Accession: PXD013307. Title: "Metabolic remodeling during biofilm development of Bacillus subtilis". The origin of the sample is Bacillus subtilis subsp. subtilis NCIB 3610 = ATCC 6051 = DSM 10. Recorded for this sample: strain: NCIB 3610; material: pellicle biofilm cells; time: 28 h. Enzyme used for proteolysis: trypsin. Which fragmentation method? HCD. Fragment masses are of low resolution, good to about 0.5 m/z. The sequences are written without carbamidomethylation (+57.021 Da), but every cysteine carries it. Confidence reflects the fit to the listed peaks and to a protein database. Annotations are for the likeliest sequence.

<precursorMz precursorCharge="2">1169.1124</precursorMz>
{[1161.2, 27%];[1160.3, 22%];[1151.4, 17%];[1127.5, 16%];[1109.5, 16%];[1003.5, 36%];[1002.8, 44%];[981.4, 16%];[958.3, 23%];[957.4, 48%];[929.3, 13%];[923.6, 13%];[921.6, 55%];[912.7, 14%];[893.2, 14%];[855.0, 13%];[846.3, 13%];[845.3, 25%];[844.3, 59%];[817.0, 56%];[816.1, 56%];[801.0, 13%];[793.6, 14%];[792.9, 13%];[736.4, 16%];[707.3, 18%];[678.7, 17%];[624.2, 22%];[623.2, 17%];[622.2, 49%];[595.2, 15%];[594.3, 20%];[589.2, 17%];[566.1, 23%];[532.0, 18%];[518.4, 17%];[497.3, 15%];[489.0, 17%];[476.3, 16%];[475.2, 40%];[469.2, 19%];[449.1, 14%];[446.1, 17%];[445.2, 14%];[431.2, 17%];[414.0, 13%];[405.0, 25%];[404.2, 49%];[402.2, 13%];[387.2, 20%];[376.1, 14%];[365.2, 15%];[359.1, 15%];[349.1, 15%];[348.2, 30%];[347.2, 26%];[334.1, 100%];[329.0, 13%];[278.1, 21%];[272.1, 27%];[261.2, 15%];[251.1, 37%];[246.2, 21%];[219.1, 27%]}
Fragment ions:
  219.1 b2
  246.2 y2
  334.1 b3
  347.2 y3
  387.2 y4-NH3
  404.2 y4
  469.2 a4
  475.2 y5
  476.3 y5 iso1
  497.3 b4
  594.3 b5
  622.2 y6
  623.2 y6 iso1
  707.3 b6
  816.1 y16²⁺
  844.3 b7
  845.3 b7 iso1
  957.4 b8
  958.3 b8 iso1
  1002.8 y19²⁺
  1109.5 y11 or b10-H2O
  1127.5 b10
  1160.3 p-H2O²⁺
Candidate: AFDYPLHLGITESGTLFAGTVK
Match confidence: 99%
PTMs: none; Molecular formula: C109H165N25O32; Theoretical neutral mass: 2336.2052 Da; Matched intensity: 48%; Bond coverage: 13 of 21; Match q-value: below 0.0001; Source protein: 4-hydroxy-3-methylbut-2-en-1-yl diphosphate synthase (flavodoxin) (ispG, P54482); Residues whose order the peaks leave open: A1-F2, G9-I10, T11-L16, V21-K22